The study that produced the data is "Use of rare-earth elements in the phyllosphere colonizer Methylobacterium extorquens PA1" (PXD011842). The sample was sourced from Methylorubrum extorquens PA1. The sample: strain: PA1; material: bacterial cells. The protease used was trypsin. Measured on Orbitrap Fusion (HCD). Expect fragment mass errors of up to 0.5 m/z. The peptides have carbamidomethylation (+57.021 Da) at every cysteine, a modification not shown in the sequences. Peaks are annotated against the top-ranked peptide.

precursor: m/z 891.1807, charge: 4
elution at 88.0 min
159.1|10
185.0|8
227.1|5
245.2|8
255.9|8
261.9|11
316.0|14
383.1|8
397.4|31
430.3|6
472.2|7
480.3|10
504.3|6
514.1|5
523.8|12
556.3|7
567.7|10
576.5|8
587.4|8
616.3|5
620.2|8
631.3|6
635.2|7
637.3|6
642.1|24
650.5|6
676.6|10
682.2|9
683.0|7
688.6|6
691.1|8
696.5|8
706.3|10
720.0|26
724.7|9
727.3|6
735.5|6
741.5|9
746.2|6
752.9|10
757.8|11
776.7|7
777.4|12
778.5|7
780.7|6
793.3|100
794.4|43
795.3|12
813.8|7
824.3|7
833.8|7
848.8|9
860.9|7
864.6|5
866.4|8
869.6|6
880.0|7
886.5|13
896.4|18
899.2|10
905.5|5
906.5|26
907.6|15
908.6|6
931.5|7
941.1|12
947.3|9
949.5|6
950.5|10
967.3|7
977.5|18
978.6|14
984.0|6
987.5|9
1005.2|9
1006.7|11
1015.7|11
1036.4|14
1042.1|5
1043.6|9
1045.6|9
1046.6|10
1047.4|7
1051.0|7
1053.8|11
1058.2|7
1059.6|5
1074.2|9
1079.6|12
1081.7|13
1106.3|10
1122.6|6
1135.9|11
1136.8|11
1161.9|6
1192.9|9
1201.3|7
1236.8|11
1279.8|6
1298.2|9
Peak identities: 480.3: y4 | 696.5: y6 +TD | 793.3: y7 +P | 397.4: y7^2+ | 906.5: y8 +L | 977.5: y9 +A | 1135.9: y21^2+ | 504.3: b4 | 706.3: b6 +AM | 777.4: b7 +A | 949.5: b9 +AT | 1136.8: b22^2+ | 1201.3: b23^2+ +E | 1236.8: b24^2+ +A | 778.5: b7 iso1 | 794.4: y7 iso1 | 907.6: y8 iso1 | 978.6: y9 iso1
Top candidate: TCIEAMAATQGGTQSLHTNALDEALALPTDFSAR
Posterior probability: 90%
Modifications: only the fixed ones | Molecular formula: C149H241N43O54S2 | Calculated mass: 3560.6875 Da | Intensity explained: 33% | Bonds covered: 13 of 33 | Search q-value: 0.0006